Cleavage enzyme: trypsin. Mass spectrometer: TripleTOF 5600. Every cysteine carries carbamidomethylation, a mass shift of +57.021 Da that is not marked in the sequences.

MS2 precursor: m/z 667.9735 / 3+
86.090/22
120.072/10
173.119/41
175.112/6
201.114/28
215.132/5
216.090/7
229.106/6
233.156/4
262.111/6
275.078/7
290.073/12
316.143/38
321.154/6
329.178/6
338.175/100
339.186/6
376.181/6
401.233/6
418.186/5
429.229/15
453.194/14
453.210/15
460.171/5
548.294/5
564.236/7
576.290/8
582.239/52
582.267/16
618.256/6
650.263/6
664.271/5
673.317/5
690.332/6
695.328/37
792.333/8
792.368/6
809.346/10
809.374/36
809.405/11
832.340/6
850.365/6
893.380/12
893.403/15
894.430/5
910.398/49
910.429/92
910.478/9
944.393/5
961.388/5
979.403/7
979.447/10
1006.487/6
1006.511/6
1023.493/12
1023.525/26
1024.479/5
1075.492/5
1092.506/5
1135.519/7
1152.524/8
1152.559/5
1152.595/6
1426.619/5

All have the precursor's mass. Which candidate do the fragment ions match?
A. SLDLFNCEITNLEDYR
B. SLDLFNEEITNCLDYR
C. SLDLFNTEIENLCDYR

Answer: A
Count of matched b and y ions: 11 for A, 3 for B and 3 for C.

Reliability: 0.99
Fragment assignments:
m/z 338.18: y2
m/z 910.43: y7
m/z 582.24: y4
m/z 316.14: b3
m/z 695.33: y5
m/z 809.37: y6
m/z 1023.53: y8
m/z 453.21: y3
m/z 429.23: b4
m/z 893.40: y7-NH3
m/z 576.29: b5
m/z 979.40: b8
m/z 1135.52: y9-NH3
m/z 564.24: y4-H2O
m/z 792.37: y6-NH3
m/z 329.18: internal ITN
m/z 850.37: b7
m/z 321.15: y2-NH3
m/z 1006.49: y8-NH3
m/z 690.33: b6
m/z 1426.62: y11
m/z 673.32: b6-NH3
m/z 1092.51: b9
m/z 1152.56: y9
m/z 961.39: b8-H2O
m/z 1075.49: b9-NH3